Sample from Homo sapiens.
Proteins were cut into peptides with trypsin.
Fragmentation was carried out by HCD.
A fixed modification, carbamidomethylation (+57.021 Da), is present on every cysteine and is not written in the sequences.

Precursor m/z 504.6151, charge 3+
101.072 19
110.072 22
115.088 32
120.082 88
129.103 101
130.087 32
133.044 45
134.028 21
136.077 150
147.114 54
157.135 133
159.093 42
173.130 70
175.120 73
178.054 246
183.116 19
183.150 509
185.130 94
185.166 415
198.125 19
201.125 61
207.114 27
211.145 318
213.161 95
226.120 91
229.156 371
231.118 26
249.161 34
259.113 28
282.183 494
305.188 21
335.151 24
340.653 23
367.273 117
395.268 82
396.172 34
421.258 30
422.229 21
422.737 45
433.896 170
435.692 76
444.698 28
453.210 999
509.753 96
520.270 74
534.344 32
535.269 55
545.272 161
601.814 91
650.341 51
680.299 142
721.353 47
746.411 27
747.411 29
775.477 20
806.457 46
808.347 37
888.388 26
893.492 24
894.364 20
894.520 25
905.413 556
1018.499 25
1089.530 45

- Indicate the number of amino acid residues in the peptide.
  A total of 13 residues.

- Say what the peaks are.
  453.210  y7++
905.413  y7
183.150  int. IP-CO
282.183  int. PLA
185.166  a2
211.145  int. IP
433.896  y11+++
545.272  y9++
680.299  y5
157.135  int. LA-CO
509.753  y8++
213.161  b2
185.130  int. LA
601.814  y10++
226.120  int. PQ
395.268  int. IPLA
520.270  y4
175.120  y1
650.341  y11++
133.044  immonium C(cam)
1089.530  y9
396.172  y6-NH3++
444.698  y7-NH3++
888.388  y7-NH3
1018.499  y8
335.151  y2
340.653  y5++
101.072  immonium Q
198.125  int. PQ-CO

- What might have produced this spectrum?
  VIPLAIPQCGKCR, high